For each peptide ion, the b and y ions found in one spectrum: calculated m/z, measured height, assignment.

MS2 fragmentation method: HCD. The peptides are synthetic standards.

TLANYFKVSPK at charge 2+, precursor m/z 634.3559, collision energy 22
215.139 500 b2
244.166 250 y2
331.198 250 y3
527.290 999 y9++
1053.573 500 y9

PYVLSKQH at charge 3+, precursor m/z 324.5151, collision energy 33
156.077 999 y1
261.123 669 b2
284.135 130 y2
356.211 30 y6++
360.192 210 b3
412.230 110 y3
499.262 220 y4
612.346 180 y5
711.415 50 y6

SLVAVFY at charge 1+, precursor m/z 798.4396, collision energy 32
182.081 40 y1
201.123 320 b2
300.192 899 b3
329.150 270 y2
371.229 999 b4
470.297 210 b5

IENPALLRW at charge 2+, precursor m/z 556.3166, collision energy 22
205.097 210 y1
243.134 729 b2
357.177 470 b3
361.198 60 y2
378.232 110 y6++
435.253 559 y7++
454.272 50 b8++
474.282 120 y3
499.775 50 y8++
525.267 40 b5
587.366 90 y4
638.351 50 b6
658.404 80 y5
751.435 30 b7
755.456 999 y6
869.499 869 y7
907.536 80 b8
998.542 140 y8

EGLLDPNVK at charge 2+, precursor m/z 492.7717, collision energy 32
147.113 30 y1
187.071 130 b2
246.181 60 y2
300.155 50 b3
343.198 30 y6++
360.224 40 y3
457.277 999 y4
572.304 310 y5
685.388 220 y6
798.472 30 y7
855.493 30 y8

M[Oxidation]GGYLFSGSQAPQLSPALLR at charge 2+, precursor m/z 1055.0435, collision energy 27
175.119 100 y1
205.064 30 b2
262.086 30 b3
288.203 60 y2
401.287 30 y3
425.149 230 b4
538.233 170 b5
569.377 420 y5
656.409 370 y6
685.301 140 b6
769.493 80 y7
772.333 40 b7
842.973 40 y16++
994.604 999 y9
1065.641 370 y10
1115.483 320 b11
1193.700 110 y11
1280.732 130 y12
1337.754 250 y13
1424.786 380 y14
1453.678 130 b14
1540.710 40 b15
1571.854 300 y15
1684.938 40 y16

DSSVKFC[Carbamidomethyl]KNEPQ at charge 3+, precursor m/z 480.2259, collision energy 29
147.076 519 y1
203.066 310 b2
244.129 539 y2
290.098 10 b3
389.167 10 b4
461.708 20 y7++
487.215 20 y4
525.755 420 y8++
533.753 10 b9++
575.290 320 y9++
598.274 80 b10++
615.310 60 y5
618.806 999 y10++
662.322 160 y11++
775.340 90 y6
922.409 140 y7
1050.504 40 y8

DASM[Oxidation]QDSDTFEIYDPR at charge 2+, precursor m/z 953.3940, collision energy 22
175.119 10 y1
272.172 999 y2
274.103 20 b3
387.199 290 y3
421.139 60 b4
549.197 70 b5
550.262 350 y4
663.346 240 y5
664.224 80 b6
743.328 10 y12++
751.256 40 b7
792.389 150 y6
816.846 80 y13++
860.362 120 y14++
866.283 50 b8
939.457 100 y7
967.331 60 b9
1040.505 70 y8
1114.399 50 b10
1155.532 60 y9
1242.564 100 y10
1243.442 90 b11
1356.526 110 b12
1357.591 180 y11
1485.649 80 y12
1519.589 70 b13
1634.616 80 b14

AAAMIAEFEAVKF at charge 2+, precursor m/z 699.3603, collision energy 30
143.081 380 b2
166.086 230 y1
214.119 999 b3
294.181 689 y2
345.159 519 b4
393.250 100 y3
458.243 160 b5
464.287 120 y4
527.284 30 y9++
529.280 50 b6
593.329 100 y5
658.323 50 b7
740.398 170 y6
805.391 20 b8
869.440 240 y7
934.434 80 b9
940.477 729 y8
1005.471 30 b10
1053.562 430 y9
1184.602 150 y10
1255.639 100 y11